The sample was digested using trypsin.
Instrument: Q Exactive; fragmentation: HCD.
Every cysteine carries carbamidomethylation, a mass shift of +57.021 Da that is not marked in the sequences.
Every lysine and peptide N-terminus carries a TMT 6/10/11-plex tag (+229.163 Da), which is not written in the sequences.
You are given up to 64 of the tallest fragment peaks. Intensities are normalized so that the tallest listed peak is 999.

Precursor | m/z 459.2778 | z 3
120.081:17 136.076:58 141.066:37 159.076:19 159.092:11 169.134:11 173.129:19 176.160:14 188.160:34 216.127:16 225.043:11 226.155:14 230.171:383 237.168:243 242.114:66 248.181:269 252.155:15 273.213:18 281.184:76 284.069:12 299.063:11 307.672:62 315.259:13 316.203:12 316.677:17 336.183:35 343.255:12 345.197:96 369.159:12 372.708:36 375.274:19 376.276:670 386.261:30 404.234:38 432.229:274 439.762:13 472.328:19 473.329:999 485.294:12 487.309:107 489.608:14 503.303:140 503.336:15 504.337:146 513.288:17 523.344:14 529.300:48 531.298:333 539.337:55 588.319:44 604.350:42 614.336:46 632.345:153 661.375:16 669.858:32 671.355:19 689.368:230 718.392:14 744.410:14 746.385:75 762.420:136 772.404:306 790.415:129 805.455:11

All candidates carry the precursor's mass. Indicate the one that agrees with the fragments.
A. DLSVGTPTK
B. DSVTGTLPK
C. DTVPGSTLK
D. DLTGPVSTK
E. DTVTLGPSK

B, i.e. DSVTGTLPK. The b and y ions that match come to 2 for A, 9 for B, 2 for C, 2 for D and 2 for E.

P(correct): 0.99
Ions assigned: [(141.066, "int TG-H2O"), (159.076, "int TG"), (230.171, "tag ion"), (237.168, "y2++"), (345.197, "b1"), (376.276, "y1"), (404.234, "a2"), (432.229, "b2"), (473.329, "y2"), (503.303, "a3"), (513.288, "b3-H2O"), (531.298, "b3"), (604.350, "a4"), (614.336, "b4-H2O"), (632.345, "b4"), (661.375, "a5"), (671.355, "b5-H2O"), (689.368, "b5"), (762.420, "a6"), (772.404, "b6-H2O"), (790.415, "b6")]